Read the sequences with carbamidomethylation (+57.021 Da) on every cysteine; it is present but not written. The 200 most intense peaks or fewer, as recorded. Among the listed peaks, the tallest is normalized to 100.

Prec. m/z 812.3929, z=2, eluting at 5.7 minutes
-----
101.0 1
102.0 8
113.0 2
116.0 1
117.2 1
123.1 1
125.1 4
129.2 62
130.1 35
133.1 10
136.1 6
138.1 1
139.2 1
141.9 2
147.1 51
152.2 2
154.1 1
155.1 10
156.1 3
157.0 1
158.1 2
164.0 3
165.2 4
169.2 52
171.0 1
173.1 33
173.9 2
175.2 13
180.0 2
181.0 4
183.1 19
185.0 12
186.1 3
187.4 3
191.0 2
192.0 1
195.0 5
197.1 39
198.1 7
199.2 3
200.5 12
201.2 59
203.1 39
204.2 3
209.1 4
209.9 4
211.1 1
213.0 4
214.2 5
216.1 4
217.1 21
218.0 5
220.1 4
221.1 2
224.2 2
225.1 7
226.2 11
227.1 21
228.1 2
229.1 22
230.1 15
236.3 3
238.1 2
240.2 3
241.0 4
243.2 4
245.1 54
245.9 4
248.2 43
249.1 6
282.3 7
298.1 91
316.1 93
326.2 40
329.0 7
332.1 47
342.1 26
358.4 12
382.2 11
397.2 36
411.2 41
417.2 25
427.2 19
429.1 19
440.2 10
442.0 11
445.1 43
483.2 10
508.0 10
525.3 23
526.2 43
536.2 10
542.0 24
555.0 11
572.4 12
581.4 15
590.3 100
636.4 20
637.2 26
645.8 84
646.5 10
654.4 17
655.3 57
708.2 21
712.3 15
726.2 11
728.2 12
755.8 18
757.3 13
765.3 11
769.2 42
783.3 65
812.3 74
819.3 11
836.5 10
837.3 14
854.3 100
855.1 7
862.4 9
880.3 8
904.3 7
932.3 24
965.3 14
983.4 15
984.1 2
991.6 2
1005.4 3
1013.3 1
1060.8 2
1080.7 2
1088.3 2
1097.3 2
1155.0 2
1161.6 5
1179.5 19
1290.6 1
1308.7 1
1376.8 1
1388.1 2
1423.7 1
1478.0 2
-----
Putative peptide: LSDEPVEAKEDYTK
Confidence in the match: very strong, 99%
Other contenders: none
PTMs: none
Measured neutral mass: 1622.771 Da
Peak annotations: 590.3 (y10(2+)); 854.3 (y7); 316.1 (b3); 298.1 (b3-18); 783.3 (y6); 129.2 (y1-18); 201.2 (b2); 655.3 (y5); 147.1 (y1); 445.1 (b4); 526.2 (y4); 248.2 (y2); 411.2 (y3); 173.1 (a2); 637.2 (y5-18); 417.2 (a4); 542.0 (y9(2+) or b5); 183.1 (b2-18); 427.2 (b4-18); 1179.5 (y10); 755.8 (y13(2+)); 983.4 (y8); 712.3 (y12(2+)); 765.3 (y6-18); 836.5 (y7-18); 136.1 (imm(Y)); 1161.6 (y10-18); 1290.6 (y11-18)

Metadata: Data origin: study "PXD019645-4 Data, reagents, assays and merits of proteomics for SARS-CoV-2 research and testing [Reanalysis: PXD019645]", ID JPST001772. Enzyme used for proteolysis: trypsin. Analysis was carried out on Orbitrap Fusion Lumos. Expect fragment mass errors of up to 0.5 m/z.